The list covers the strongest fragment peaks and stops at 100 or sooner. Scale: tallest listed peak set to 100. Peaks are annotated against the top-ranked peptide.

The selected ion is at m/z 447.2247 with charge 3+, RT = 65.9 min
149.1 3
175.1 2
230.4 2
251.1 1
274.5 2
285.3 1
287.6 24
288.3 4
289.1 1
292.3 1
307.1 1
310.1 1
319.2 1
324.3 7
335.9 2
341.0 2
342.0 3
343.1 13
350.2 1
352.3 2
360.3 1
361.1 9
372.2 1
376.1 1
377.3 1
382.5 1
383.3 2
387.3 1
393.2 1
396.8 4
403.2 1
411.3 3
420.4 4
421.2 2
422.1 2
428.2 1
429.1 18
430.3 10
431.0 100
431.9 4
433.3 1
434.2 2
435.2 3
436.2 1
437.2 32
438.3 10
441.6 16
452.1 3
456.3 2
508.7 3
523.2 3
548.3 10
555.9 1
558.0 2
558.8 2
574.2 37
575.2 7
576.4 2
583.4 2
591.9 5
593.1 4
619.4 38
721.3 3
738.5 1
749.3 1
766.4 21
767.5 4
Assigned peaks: y4^2 287.6 | y5^2 361.1 | y6^2 396.8 | y3 437.2 | y3 M+1 438.3 | precursor-H2O^3 441.6 | b6^2 452.1 | b7^2 508.7 | b3 548.3 | y4 574.2 | y4 M+1 575.2 | b8^2 583.4 | b4 619.4 | y5 721.3 | b5 766.4 | b5 M+1 767.5
Ranking:
#1 [+229.1629]-FGNAFHLC[+45.9877]R 0.99
Mods: a TMT 6/10/11-plex tag on the N-terminus and methylthio (MMTS) blocking on C8
Elemental formula: C57[13C]4H91N16[15N]O13S2
Calculated monoisotopic mass: 1338.6528 Da
Mass error: -0.4 ppm
Cleavages seen: 6 of 8
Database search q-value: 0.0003
Measured neutral mass: 1338.652 Da
Residues the ladder does not order: F1-N3

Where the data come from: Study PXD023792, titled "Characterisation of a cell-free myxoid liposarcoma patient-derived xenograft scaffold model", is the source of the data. Organism(s): Homo sapiens. Conditions of this sample: material: decellularised tumour scaffold; clinical group: myxoid liposarcoma. The digestion used trypsin. Which instrument and fragmentation? Orbitrap Fusion and CID. Fragment tolerance: 0.5 m/z.